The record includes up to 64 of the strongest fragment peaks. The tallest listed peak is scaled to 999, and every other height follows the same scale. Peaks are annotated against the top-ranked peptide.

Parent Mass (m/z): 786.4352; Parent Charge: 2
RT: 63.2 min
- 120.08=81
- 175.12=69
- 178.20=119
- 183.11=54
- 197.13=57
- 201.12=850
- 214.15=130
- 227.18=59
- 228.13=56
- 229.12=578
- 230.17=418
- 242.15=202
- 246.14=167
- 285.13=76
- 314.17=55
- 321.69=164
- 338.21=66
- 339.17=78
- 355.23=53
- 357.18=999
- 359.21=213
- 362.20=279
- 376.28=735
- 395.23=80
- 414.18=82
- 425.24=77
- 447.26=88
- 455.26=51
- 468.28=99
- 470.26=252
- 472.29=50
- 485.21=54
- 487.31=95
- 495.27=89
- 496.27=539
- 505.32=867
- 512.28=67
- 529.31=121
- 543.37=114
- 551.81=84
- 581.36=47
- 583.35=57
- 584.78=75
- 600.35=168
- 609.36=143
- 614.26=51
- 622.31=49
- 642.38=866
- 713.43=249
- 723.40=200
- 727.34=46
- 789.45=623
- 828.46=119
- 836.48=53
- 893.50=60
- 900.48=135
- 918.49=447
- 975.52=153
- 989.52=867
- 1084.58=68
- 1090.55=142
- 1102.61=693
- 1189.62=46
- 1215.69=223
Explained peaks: y1 (376.28), y2 (505.32), y3 (642.38), y4 (789.45), y5 (918.49), y6 (989.52), y6²⁺ (495.27), y7 (1102.61), y7²⁺ (551.81), y8 (1215.69), b2 (229.12), b3 (357.18), b4 (470.26), b5 (583.35), y2-H2O (487.31), y5-H2O (900.48), b3-H2O (339.17), a2 (201.12), int(LQ-CO) (214.15), int(IL) (227.18), int(LQ) (242.15), int(FH) (285.13), int(LAE) (314.17), int(LQI) (355.23), int(EFH) (414.18), int(AEFH) (485.21), immonium F (120.08), whole tag (230.17)
Ranked matches:
  DLQILAEFHEK[TMT6plex] (confident, 99%)
Elemental formula: C69[13C]4H115N16[15N]O21 | Mass error: +0.0 ppm | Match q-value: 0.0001 | Observed mass: 1570.856 Da | Stretches of unproven order: D1-L2

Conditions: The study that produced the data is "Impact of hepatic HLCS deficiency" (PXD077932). Sample from Mus musculus. Liver lysed in 8 M urea/TEAB, digested with LysC and trypsin, TMT 10-plex labelled, basic pH reverse-phase fractionation into 24 fractions, each run 2 h on Easy nLC 1200 with Orbitrap Fusion Lumos, HCD MS2. The sample: run type: fraction series; material: liver; genotype: Hlcs floxed; time: 24 h fasted; tmt mix: eGFP-injected control and iCre-injected Hlcs liver knockout; fraction: 15. The proteins were cleaved with trypsin. Mass spectrometer: Orbitrap Fusion Lumos. Fragmentation method: HCD.